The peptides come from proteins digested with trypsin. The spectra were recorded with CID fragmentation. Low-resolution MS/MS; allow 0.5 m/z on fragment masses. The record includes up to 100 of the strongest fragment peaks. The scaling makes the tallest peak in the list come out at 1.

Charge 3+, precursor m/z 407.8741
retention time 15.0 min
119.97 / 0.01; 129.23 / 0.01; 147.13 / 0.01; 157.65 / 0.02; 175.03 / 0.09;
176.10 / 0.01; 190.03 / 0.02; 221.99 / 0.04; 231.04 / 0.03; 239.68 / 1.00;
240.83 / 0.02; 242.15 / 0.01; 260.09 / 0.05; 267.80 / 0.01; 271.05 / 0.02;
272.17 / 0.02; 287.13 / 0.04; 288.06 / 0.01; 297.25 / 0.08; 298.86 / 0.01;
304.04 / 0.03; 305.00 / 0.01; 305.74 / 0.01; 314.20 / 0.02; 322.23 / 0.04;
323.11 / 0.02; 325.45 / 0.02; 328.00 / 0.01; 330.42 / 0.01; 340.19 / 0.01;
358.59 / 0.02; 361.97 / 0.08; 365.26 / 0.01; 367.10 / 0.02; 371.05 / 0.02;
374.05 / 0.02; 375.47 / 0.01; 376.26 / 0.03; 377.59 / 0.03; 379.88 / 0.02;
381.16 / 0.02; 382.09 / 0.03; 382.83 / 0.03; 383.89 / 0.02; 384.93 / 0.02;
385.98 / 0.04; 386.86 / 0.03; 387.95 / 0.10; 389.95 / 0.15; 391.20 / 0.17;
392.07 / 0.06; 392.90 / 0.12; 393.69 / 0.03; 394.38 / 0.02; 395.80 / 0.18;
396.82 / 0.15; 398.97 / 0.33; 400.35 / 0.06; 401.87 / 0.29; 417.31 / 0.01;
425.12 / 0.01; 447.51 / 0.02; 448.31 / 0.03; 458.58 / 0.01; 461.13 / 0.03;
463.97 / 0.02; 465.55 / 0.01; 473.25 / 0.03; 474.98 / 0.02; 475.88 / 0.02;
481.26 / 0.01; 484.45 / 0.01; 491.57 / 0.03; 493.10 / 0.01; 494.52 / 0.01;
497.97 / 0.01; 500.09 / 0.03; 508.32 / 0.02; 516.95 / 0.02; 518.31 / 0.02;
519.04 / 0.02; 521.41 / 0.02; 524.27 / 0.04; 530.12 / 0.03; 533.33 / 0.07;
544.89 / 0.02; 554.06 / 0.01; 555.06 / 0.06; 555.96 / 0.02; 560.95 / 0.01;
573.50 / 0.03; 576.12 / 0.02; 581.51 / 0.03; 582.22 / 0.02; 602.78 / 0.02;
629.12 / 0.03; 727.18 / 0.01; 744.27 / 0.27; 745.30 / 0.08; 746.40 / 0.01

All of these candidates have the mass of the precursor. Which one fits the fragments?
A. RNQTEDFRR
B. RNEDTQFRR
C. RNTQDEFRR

Candidate A. Matching b and y ions: 12 for A, 9 for B and 10 for C.

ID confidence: very high
Interpreted peaks: 239.68: y3^2+, 398.97: b3, 401.87: prec-H2O^3+, 744.27: b6, 175.03: y1, 361.97: y5^2+, 297.25: y4^2+, 745.30: b6 isotope, 533.33: y8^2+, 500.09: b4, 629.12: b5, 381.16: b3-H2O